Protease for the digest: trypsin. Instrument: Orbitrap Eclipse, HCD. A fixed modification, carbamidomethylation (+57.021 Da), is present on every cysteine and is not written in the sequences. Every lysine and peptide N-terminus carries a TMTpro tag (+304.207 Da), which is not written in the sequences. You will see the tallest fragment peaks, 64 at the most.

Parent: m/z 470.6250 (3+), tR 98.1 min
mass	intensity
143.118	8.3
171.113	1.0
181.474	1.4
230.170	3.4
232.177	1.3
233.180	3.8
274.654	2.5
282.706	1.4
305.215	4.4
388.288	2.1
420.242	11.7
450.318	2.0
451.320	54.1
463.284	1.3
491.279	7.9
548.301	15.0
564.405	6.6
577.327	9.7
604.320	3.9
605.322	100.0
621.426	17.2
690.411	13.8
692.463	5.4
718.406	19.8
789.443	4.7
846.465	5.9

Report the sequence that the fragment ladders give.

Given a precursor m/z of 470.6250 and a charge of 3+, the neutral mass equals 1408.853 Da.

y ions in order from the C-terminus, measured from water plus a proton (19.018):
y1 451.320: +432.302 = K(+304.21)
y2 564.405: +113.085 = L/I
y3 621.426: +57.021 = G
y4 692.463: +71.037 = A
Last y ion to MH+: 717.40 = a gap, not read here

Beginning at a proton (1.007), read the b ions from the N-terminus:
b1 420.242: +419.235 = D with the terminal +304.21
b2 491.279: +71.037 = A
b3 548.301: +57.022 = G
b4 605.322: +57.021 = G
b5 718.406: +113.084 = L/I
b6 789.443: +71.037 = A
b7 846.465: +57.022 = G
The whole peptide (MH+ - H2O) lies 545.38 above the last b ion, matching perhaps K(+304.21) + L/I (order unknown)

DAGGIAGLK is the matched peptide, and its calculated mass is 1408.854 Da. Caveat: nothing in these steps tells L from I.

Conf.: confident, 99%
Fragment matches: y1 = 451.320 | y2 = 564.405 | y2 2+ = 282.706 | y3 = 621.426 | y4 = 692.463 | b1 = 420.242 | b2 = 491.279 | b3 = 548.301 | b4 = 605.322 | b5 = 718.406 | b6 = 789.443 | b7 = 846.465 | a2 = 463.284 | a4 = 577.327 | a5 = 690.411 | internal GI-CO = 143.118 | internal GI = 171.113 | cleaved tag = 305.215